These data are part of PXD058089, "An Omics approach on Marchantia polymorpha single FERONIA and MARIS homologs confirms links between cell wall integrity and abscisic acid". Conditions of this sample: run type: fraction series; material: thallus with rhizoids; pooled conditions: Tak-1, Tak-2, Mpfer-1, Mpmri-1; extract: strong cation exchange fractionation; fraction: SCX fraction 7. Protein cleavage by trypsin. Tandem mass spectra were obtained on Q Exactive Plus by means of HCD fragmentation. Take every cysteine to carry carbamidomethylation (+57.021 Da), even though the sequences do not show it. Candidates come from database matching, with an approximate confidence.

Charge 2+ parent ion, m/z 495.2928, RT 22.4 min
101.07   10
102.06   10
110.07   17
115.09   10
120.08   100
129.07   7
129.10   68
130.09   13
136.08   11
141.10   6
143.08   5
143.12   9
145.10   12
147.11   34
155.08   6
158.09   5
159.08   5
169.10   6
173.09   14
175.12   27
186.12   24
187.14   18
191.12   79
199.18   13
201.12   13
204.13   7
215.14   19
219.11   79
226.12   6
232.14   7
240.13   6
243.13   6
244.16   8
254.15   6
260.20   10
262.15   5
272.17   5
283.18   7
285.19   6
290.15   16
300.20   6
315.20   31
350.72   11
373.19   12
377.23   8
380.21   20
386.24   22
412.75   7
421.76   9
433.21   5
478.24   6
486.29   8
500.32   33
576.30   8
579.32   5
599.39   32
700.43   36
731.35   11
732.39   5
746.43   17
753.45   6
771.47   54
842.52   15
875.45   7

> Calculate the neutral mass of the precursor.
With 1.00728 as the proton mass, (m/z − 1.00728) × 2 = 988.571 Da.

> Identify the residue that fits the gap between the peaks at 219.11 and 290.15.
Spacing 71.04 -> alanine (A), residue mass 71.04.

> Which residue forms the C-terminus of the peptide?
Lysine (K).

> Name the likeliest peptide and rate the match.
FAATVGKPAK, high

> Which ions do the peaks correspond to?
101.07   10 none
102.06   10 none
110.07   17 none
115.09   10 int AA-CO
120.08   100 immonium F
129.07   7 none
129.10   68 y1-H2O
130.09   13 y1-NH3
136.08   11 none
141.10   6 int PA-CO
143.08   5 int AA
143.12   9 none
145.10   12 int AT-CO
147.11   34 y1
155.08   6 int AT-H2O
158.09   5 none
159.08   5 none
169.10   6 int PA
173.09   14 int AT
175.12   27 none
186.12   24 int GK
187.14   18 none
191.12   79 a2
199.18   13 none
201.12   13 y2-NH3
204.13   7 none
215.14   19 none
219.11   79 b2
226.12   6 none
232.14   7 none
240.13   6 none
243.13   6 none
244.16   8 none
254.15   6 none
260.20   10 none
262.15   5 a3
272.17   5 none
283.18   7 int GKP
285.19   6 int VGK
290.15   16 b3
300.20   6 y6++
315.20   31 y3
350.72   11 y7++
373.19   12 b4-H2O
377.23   8 y8-H2O++
380.21   20 none
386.24   22 y8++
412.75   7 y9-H2O++
421.76   9 y9++
433.21   5 none
478.24   6 none
486.29   8 precursor-H2O++
500.32   33 y5
576.30   8 none
579.32   5 none
599.39   32 y6
700.43   36 y7
731.35   11 none
732.39   5 none
746.43   17 none
753.45   6 y8-H2O
771.47   54 y8
842.52   15 y9
875.45   7 none

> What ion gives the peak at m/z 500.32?
Ion: y5. m/z: 500.32. Corresponds to the last 5 residues (GKPAK), charge 1+.

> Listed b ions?
b2 and b3.